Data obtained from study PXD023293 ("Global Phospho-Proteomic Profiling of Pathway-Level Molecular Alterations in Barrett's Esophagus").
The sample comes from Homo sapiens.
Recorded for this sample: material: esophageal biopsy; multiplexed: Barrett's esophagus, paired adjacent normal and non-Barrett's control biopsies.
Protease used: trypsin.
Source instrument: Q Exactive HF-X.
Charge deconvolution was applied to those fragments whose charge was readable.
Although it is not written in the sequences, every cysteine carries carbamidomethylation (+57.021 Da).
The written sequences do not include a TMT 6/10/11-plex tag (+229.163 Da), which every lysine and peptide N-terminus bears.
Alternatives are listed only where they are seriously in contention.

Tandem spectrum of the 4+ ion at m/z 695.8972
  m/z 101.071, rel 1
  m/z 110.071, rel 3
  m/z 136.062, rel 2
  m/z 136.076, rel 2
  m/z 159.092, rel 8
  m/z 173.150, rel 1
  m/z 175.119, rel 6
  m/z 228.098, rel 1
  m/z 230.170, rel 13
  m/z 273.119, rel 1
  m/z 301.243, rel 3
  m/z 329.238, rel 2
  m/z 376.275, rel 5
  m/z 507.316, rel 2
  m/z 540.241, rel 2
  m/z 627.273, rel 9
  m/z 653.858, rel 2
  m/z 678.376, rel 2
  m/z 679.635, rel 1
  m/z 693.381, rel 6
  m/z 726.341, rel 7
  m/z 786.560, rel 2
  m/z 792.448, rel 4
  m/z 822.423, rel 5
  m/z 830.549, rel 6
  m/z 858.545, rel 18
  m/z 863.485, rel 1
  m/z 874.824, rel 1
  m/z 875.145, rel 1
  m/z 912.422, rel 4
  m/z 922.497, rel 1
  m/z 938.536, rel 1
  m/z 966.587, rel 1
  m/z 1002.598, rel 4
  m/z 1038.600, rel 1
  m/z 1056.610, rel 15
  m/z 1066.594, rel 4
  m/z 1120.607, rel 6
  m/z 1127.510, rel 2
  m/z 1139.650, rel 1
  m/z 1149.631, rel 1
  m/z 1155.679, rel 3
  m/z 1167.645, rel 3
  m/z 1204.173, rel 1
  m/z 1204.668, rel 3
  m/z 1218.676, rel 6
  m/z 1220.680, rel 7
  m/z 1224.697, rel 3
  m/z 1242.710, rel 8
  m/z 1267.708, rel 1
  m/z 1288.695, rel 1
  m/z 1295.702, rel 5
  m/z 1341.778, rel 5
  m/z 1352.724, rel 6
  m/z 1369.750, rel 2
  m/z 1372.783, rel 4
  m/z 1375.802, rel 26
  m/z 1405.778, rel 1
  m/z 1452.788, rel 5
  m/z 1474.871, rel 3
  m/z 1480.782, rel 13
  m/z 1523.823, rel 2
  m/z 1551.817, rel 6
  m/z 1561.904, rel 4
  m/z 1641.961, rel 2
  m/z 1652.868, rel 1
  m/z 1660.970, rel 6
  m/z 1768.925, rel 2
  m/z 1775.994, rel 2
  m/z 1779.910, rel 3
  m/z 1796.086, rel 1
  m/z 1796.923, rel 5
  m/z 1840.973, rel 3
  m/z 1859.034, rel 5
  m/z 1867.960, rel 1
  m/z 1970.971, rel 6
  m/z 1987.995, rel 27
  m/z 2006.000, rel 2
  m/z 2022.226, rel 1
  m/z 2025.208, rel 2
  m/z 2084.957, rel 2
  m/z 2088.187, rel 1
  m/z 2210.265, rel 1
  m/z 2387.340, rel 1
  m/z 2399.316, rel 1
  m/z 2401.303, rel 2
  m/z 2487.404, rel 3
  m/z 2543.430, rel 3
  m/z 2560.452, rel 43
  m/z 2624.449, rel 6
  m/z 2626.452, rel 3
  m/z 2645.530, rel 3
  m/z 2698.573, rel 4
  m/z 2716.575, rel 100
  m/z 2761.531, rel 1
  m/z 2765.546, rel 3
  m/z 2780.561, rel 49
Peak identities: 376.275 y1, 507.316 y2, 693.381 y4, 822.423 y5, 1375.802 y8, 1474.871 y9, 1561.904 y10, 1660.970 y11, 1775.994 y12, 329.238 b1, 858.545 b4, 1120.607 b6, 653.858 b8++, 1405.778 b9, 2088.187 b13, 1859.034 y13-CH4SO, 1056.610 b6-CH4SO, 1155.679 b7-CH4SO, 1242.710 b8-CH4SO, 1288.695 b8-H2O, 1341.778 b9-CH4SO, 1796.086 b11-CH4SO, 2210.265 b15-CH4SO, 301.243 a1, 830.549 a4, 2780.561 parent, 230.170 intact tag
Best match: VKGDM[Oxidation]DVSVPKVEGEMK
Reliability: 99%
Modified residues: oxidation on M5
Calculated monoisotopic mass: 2779.5635 Da
Precursor mass error: -1.4 ppm
Intensity explained: 35%
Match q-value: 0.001
From protein: Neuroblast differentiation-associated protein AHNAK (AHNAK, Q09666)
Residues the ladder does not order: K2-D4, P10-V12, G14-E15